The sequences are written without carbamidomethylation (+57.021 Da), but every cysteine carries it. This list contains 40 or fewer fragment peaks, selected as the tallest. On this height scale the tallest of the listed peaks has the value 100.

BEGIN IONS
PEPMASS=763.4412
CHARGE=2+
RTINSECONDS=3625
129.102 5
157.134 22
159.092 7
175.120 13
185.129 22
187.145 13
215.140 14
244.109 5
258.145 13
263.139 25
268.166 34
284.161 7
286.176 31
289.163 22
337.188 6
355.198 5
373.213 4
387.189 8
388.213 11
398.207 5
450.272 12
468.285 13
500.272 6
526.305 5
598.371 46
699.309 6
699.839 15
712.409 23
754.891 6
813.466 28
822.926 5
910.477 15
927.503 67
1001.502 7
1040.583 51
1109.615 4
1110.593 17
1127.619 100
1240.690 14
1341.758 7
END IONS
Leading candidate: ALTLSLNTNPLVNR, 99%
Mods: none | Precursor mass error: +3.6 ppm | Matched intensity: 78% | Cleavages seen: 10 of 13 | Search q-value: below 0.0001 | Protein: D-erythrulose 1-phosphate 3-epimerase (eryC, Q2YIQ3) | Species: Brucella abortus | Order taken from the database: A1-L2, P10-V12
Ions assigned:
157.134  a2
175.120  y1
185.129  b2
187.145  LT-CO internal
215.140  LT internal
268.166  b3-H2O
286.176  b3
289.163  y2
468.285  b5-H2O
598.371  y5
712.409  y6
813.466  y7
910.477  y8-NH3
927.503  y8
1040.583  y9
1109.615  y10-H2O
1110.593  y10-NH3
1127.619  y10
1240.690  y11
1341.758  y12

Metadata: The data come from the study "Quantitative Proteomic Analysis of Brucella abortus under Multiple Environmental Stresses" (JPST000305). Organism(s): Brucella abortus. Experimental condition: strain: 104-M; material: cells. Cleavage enzyme: trypsin. Measured on Q Exactive.